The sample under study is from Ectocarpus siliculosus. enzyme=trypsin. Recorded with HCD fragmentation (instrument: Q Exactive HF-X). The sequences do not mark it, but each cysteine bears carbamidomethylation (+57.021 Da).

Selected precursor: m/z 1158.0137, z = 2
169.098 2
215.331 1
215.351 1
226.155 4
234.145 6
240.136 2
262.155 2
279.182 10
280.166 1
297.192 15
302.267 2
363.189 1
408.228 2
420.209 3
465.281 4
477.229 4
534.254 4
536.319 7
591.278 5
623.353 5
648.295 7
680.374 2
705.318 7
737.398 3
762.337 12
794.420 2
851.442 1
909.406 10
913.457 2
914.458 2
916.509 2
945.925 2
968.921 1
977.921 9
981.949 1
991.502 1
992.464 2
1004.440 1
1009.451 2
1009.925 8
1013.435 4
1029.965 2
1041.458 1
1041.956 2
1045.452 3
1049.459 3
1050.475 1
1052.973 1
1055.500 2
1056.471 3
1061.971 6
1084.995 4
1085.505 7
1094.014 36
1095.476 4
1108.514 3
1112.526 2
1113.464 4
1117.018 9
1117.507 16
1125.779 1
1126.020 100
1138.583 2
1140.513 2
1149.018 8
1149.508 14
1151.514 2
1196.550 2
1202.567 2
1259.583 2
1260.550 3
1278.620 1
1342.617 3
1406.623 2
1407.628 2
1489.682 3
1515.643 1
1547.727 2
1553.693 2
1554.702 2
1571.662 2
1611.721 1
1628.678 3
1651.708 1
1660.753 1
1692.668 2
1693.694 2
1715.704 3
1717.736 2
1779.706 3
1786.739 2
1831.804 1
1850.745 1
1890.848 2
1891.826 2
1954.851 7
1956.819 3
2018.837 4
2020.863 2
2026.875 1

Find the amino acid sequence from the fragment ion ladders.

The precursor ion (m/z 1158.0137, charge 2+) has a neutral mass of 2314.013 Da.

y series | from C-terminus | start H2O + H+ (19.018):
y2 234.145: +215.127 = a gap (could be K + S, in either order)
y3 363.189: +129.044 = E
y4 420.209: +57.020 = G
y5 477.229: +57.020 = G
y6 534.254: +57.025 = G
y7 591.278: +57.024 = G
y8 648.295: +57.017 = G
y9 705.318: +57.023 = G
y10 762.337: +57.019 = G
y11 909.406: +147.069 = F
y13 1113.464: +204.058 = a gap (could be G + M(+15.99), in either order)
y14 1260.550: +147.086 = F
y(n) 1779.706: +519.156 = residues left unassigned
y(n) 1850.745: +71.039 = A
y(n) 2018.837: +168.092 = a gap (could be A + P, in either order)
The last y ion falls 296.18 short of MH+, which corresponds to residues left unassigned

b series from the N-terminal end, starting value H+ (1.007):
b2 226.155: +225.148 = a gap (could be K + P, in either order)
b3 297.192: +71.037 = A
b5 465.281: +168.089 = a gap (could be A + P, in either order)
b6 536.319: +71.038 = A
b7 623.353: +87.034 = S
b8 680.374: +57.021 = G
b9 737.398: +57.024 = G
b10 794.420: +57.022 = G
b11 851.442: +57.022 = G
b13 1055.500: +204.058 = a gap (could be G + M(+15.99), in either order)
b14 1202.567: +147.067 = F
b15 1259.583: +57.016 = G
b16 1406.623: +147.040 = M(+15.99)
b17 1553.693: +147.070 = F

Reading, N- to C-terminus: {225.148}A{168.089}ASGGGG{204.058}FGM[Oxidation]FGGGGGGGE{215.127} (unresolved stretches are given as masses).

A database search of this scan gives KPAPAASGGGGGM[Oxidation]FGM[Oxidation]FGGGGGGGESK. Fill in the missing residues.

- KP: calculated 225.148, observed 225.148
- PA: calculated 168.090, observed 168.089
- GM[Oxidation]: calculated 204.057, observed 204.058
- SK: calculated 215.127, observed 215.127
Peptide mass: 2314.011 Da (calculated).

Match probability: 99%
Ion assignments: 226.16 b2, 234.15 y2, 240.14 internal-APA, 279.18 b3-H2O, 280.17 b3-NH3, 297.19 b3, 363.19 y3, 408.23 internal-PAPAA, 420.21 y4, 465.28 b5, 477.23 y5, 534.25 y6, 536.32 b6, 591.28 y7, 623.35 b7, 648.30 y8, 680.37 b8, 705.32 y9, 737.40 b9, 762.34 y10, 794.42 b10, 851.44 b11, 909.41 y11, 977.92 y24-CH4SO++, 991.50 b13-CH4SO, 1009.93 y24++, 1013.44 y25-CH4SO++, 1041.46 b25++, 1041.96 b25++ M+1, 1045.45 y25++, 1055.50 b13, 1113.46 y13, 1126.02 precursor-CH4SO++, 1149.02 precursor-H2O++, 1149.51 precursor-NH3++, 1202.57 b14, 1259.58 b15, 1260.55 y14, 1342.62 b16-CH4SO, 1406.62 b16, 1407.63 b16 M+1, 1553.69 b17, 1554.70 b17 M+1, 1571.66 y19-CH4SO, 1628.68 y20-CH4SO, 1660.75 b20-CH4SO, 1692.67 y20, 1715.70 y21-CH4SO, 1779.71 y21, 1786.74 y22-CH4SO, 1850.75 y22, 1954.85 y24-CH4SO, 2018.84 y24